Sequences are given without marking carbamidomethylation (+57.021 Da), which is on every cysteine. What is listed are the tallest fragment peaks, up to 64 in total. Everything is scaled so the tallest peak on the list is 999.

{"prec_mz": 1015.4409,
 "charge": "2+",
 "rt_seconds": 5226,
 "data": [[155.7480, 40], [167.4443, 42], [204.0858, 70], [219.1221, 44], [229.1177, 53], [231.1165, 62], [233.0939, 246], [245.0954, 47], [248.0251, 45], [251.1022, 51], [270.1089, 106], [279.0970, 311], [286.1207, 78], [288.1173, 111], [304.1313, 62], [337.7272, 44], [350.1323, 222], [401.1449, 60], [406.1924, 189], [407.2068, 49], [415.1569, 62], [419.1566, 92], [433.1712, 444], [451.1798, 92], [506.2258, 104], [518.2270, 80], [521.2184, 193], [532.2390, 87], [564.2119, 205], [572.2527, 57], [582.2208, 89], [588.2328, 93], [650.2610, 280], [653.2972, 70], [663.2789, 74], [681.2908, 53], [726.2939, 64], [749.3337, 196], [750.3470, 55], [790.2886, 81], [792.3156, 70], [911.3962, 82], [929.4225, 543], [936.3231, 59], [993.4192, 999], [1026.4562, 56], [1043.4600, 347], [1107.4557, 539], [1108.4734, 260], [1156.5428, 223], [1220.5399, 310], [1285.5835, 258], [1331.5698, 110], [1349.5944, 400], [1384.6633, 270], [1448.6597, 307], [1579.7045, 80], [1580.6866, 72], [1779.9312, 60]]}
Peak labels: 406.19 is y4; 521.22 is y5; 650.26 is y6; 749.33 is y7; 993.42 is y9; 1107.46 is y10; 1220.54 is y11; 1349.59 is y12; 1448.66 is y13; 1579.70 is y14; 279.10 is b2; 350.13 is b3; 451.18 is b4; 582.22 is b5; 681.29 is b6; 929.42 is y9-CH4SO; 1043.46 is y10-CH4SO; 1156.54 is y11-CH4SO; 1285.58 is y12-CH4SO; 1331.57 is y12-H2O; 1384.66 is y13-CH4SO; 433.17 is b4-H2O; 564.21 is b5-H2O; 663.28 is b6-H2O; 792.32 is b7-H2O; 251.10 is a2; 653.30 is a6; 229.12 is int. VE; 231.12 is int. MV; 233.09 is int. TM; 245.10 is int. PM(ox); 270.11 is int. DAT-H2O; 286.12 is int. ATM-H2O; 288.12 is int. DAT; 304.13 is int. ATM; 419.16 is int. DATM; 588.23 is int. PM(ox)VED
Shortlist:
  YDATMVEINPM(ox)VEDSDGK: confident
Chemical formula: C84H132N20O34S2; Theoretical neutral mass: 2028.8656 Da; Share of listed intensity explained: 83%; Bond coverage: 12 of 17; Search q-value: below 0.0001; Taxon: Mus musculus; Order taken from the database: Y1-D2, P10-M11, S15-K18

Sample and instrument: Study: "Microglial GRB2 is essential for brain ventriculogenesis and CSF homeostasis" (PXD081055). Material from Mus musculus was analysed. Sample details: material: whole brain; genotype: microglia-specific Grb2 knockout (Cx3cr1-Cre Grb2 fl/fl); health: hydrocephalus. Digestion: trypsin. The instrument in this experiment was Q Exactive Plus; ions were fragmented by HCD.